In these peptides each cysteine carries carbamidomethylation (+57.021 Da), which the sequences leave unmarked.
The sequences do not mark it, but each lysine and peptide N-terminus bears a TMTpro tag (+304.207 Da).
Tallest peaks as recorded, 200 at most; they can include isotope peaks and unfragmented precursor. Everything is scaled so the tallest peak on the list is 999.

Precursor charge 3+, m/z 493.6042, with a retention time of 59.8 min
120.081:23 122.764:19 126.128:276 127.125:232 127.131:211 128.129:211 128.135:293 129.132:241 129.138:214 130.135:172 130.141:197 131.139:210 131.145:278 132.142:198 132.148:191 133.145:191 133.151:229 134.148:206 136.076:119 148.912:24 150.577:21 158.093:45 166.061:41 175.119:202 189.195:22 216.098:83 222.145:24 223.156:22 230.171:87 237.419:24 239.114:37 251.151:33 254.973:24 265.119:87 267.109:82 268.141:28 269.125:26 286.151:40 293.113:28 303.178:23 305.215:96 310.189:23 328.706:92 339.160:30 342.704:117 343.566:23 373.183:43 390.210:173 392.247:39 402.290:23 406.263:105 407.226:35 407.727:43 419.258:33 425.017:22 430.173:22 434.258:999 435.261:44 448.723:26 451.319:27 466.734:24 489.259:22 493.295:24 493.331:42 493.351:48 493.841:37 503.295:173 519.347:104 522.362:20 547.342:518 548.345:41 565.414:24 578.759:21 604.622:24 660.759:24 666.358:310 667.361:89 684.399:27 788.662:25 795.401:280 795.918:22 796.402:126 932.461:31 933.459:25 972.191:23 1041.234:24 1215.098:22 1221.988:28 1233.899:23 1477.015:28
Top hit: EIHEYLSQR
Certainty: 0.99
Also possible: n/a
Modifications: only the fixed ones | Bond coverage: 8 of 8 | Stretches of unproven order: none
Interpreted peaks:
  126.128 reporter
  127.125 reporter
  127.131 reporter
  128.129 reporter
  128.135 reporter
  129.132 reporter
  129.138 reporter
  130.135 reporter
  130.141 reporter
  131.139 reporter
  131.145 reporter
  132.142 reporter
  132.148 reporter
  133.145 reporter
  133.151 reporter
  134.148 reporter
  136.076 Y immonium
  158.093 y1-NH3
  175.119 y1
  216.098 SQ internal
  223.156 IH-CO internal
  239.114 HE-CO internal
  251.151 IH internal
  265.119 EY-CO internal
  267.109 HE internal
  286.151 y2-NH3
  293.113 EY internal
  303.178 y2
  305.215 cleaved tag
  342.704 b3 2+
  373.183 y3-NH3
  390.210 y3
  406.263 a1
  407.226 b4 2+
  430.173 HEY internal
  434.258 b1
  435.261 b1 13C
  466.734 y7 2+
  503.295 y4
  519.347 a2
  547.342 b2
  548.345 b2 13C
  666.358 y5
  667.361 y5 13C
  684.399 b3
  795.401 y6
  796.402 y6 13C
  932.461 y7
  933.459 y7 13C

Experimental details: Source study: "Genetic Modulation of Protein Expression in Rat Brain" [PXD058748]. The sample is from Rattus norvegicus. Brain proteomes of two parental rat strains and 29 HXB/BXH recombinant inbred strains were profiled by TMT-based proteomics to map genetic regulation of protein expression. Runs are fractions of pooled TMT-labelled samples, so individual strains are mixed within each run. The sample: material: whole brain. The digest was prepared with trypsin. Acquisition details: instrument Orbitrap Fusion, fragmentation HCD.